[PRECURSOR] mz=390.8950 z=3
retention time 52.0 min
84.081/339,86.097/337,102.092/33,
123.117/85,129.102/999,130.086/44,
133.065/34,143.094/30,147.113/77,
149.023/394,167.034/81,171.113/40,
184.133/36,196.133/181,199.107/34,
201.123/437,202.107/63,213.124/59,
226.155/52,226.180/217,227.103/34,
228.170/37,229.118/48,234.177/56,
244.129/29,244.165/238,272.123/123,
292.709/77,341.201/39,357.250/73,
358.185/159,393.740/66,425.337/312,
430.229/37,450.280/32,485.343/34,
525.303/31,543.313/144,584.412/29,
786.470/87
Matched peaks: 147.113 = y1+; 244.165 = y2+; 357.250 = y3+; 485.343 = y4+; 584.412 = y5+; 292.709 = y5++; 786.470 = y7+; 393.740 = y7++; 450.280 = y8++; 272.123 = b2+; 130.086 = y1-NH3+; 226.155 = y2-H2O+; 129.102 = a1+; 244.129 = a2+; 201.123 = int. IS; 228.170 = int. VK; 229.118 = int. DI; 430.229 = int. SDVK; 84.081 = immonium K-NH3; 86.097 = immonium L/I
Interpretation: (cam)-VDISDVKIPK
Estimated probability: 0.55
Alternatives: VD(cam)ISDVKIPK [0.15]
The peaks do not settle the modification site.

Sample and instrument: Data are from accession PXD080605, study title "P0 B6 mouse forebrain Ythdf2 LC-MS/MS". The material is from Mus musculus. Conditions of this sample: strain: C57BL/6; material: forebrain; time: postnatal day 0; genotype: Mettl14 conditional knockout (Nestin-Cre); treatment: Ythdf2 antibody pull-down; extract: co-immunoprecipitation, in-gel digest. Peptides were produced with trypsin as the protease. Data were collected with HCD fragmentation on Q Exactive Plus.